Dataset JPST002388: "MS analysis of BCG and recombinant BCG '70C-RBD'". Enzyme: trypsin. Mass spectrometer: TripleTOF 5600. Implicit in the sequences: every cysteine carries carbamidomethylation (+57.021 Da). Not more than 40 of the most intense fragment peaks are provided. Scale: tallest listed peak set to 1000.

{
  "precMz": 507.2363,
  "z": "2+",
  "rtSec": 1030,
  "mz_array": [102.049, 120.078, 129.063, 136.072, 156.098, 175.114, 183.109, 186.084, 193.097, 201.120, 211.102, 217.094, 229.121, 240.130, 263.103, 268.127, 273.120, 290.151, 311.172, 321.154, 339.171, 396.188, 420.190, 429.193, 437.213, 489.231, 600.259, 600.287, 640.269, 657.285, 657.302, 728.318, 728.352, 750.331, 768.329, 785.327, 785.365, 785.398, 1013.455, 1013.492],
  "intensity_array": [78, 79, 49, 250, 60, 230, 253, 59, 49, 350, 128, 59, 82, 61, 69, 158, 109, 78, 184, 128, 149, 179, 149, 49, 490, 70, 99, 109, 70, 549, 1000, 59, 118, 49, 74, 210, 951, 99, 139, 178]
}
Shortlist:
#1 EVGAGYFDR | almost certain, 99%
Monoisotopic mass: 1012.4614 Da | Precursor mass error: -3.3 ppm | Backbone bonds with an ion: 6 of 8 | Stretches of unproven order: E1-V2, D8-R9
Peak assignments: 290.151 = y2, 437.213 = y3, 600.287 = y4, 657.302 = y5, 728.352 = y6, 785.365 = y7, 229.121 = b2, 273.120 = y2-NH3, 420.190 = y3-NH3, 640.269 = y5-NH3, 768.329 = y7-NH3, 268.127 = b3-H2O, 339.171 = b4-H2O, 396.188 = b5-H2O, 201.120 = a2, 263.103 = internal-FD, 120.078 = immonium F